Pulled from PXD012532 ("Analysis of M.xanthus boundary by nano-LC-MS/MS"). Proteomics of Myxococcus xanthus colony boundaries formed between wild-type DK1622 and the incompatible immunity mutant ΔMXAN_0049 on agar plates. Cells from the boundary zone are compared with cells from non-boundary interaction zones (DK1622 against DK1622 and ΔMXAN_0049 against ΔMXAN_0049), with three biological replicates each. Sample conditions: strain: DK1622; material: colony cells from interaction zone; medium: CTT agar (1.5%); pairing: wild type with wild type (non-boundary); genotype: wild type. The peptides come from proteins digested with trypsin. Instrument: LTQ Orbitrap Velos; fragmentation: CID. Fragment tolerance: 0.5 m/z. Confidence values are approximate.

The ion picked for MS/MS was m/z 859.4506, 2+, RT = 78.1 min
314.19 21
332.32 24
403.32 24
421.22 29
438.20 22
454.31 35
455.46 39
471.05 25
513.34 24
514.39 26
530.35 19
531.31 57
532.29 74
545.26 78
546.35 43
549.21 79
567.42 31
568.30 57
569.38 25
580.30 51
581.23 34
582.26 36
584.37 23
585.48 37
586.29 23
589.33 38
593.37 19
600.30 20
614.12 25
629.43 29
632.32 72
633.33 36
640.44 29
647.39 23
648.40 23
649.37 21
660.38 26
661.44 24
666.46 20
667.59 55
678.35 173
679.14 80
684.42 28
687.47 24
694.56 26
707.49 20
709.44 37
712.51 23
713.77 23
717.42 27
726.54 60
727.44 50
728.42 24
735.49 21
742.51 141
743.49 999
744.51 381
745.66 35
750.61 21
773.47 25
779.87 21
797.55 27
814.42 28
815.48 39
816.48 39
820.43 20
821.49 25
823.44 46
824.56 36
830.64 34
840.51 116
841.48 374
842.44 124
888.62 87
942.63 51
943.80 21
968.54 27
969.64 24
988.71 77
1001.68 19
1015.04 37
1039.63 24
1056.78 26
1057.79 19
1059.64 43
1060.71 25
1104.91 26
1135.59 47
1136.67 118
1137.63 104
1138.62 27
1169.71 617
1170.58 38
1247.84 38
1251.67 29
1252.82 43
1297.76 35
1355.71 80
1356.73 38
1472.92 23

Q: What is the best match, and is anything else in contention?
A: FTTAQPALDLQDELR 90%

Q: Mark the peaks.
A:
  660.38 y(5)
  773.47 y(6)
  888.62 y(7)
  1169.71 y(10)
  1297.76 y(11)
  421.22 b(4)
  549.21 b(5)
  717.42 b(7)
  514.39 y(4)-H2O
  332.32 b(3)-H2O
  403.32 b(4)-H2O
  531.31 b(5)-H2O
  629.43 b(6)-NH3
  1170.58 y(10) iso1

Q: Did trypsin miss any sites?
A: None present.

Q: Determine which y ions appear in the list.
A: y5, y6, y7, y10 and y11.